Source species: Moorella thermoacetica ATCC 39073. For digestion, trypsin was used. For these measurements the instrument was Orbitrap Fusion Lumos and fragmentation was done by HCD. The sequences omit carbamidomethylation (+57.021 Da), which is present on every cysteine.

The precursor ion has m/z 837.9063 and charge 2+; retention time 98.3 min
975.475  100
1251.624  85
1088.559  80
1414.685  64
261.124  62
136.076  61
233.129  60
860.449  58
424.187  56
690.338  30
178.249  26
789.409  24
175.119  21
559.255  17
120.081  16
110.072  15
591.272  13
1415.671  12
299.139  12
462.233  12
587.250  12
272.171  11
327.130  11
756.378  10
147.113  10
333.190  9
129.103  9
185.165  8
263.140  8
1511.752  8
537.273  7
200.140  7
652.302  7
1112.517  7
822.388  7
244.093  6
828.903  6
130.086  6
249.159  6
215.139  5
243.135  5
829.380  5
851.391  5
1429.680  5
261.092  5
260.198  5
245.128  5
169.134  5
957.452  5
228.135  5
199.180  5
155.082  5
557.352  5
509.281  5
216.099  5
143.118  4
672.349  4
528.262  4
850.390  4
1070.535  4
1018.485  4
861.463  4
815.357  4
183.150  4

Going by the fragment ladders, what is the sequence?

The precursor has m/z 837.9063 and charge 2+, which gives a neutral mass of 1673.798 Da.

y series, read from the C-terminus, starting from water plus a proton (19.018):
y1 175.119: +156.101 = R
y3 333.190: +158.071 = a gap consistent with A + S, or G + T
y4 462.233: +129.043 = E
y5 591.272: +129.039 = E
y6 690.338: +99.066 = V
y7 789.409: +99.071 = V
y8 860.449: +71.040 = A
y9 975.475: +115.026 = D
y10 1088.559: +113.084 = L/I
y11 1251.624: +163.065 = Y
y12 1414.685: +163.061 = Y
y13 1511.752: +97.067 = P
Gap from the last y ion to MH+: 163.05 = Y

Series: b; read from: N-terminus; start: a proton (1.007):
b2 261.124: +260.117 = a gap consistent with L/I + M(+15.99), or P + Y
b3 424.187: +163.063 = Y
b4 587.250: +163.063 = Y
b6 815.357: +228.107 = a gap consistent with D + L/I, or E + V, or M + P

Sequence with mass gaps: YPYYLDAVVEE<gap 158.071>R. Leu and Ile weigh the same, so both are written L.

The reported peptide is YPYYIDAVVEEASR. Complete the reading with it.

AS accounts for the 158.071 gap (calc. 158.069).
The whole peptide comes to 1673.794 Da, against 1673.798 measured.

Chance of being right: 99%
Explained peaks: 175.119 = y1, 333.190 = y3, 462.233 = y4, 591.272 = y5, 690.338 = y6, 789.409 = y7, 860.449 = y8, 975.475 = y9, 1088.559 = y10, 1251.624 = y11, 1414.685 = y12, 1511.752 = y13, 756.378 = y13(2+), 261.124 = b2, 424.187 = b3, 587.250 = b4, 815.357 = b6, 245.128 = y2-NH3, 957.452 = y9-H2O, 1070.535 = y10-H2O, 233.129 = a2, 559.255 = a4, 828.903 = prec-H2O(2+), 829.380 = prec-NH3(2+), 537.273 = int PYYI, 652.302 = int PYYID, 136.076 = imm. Y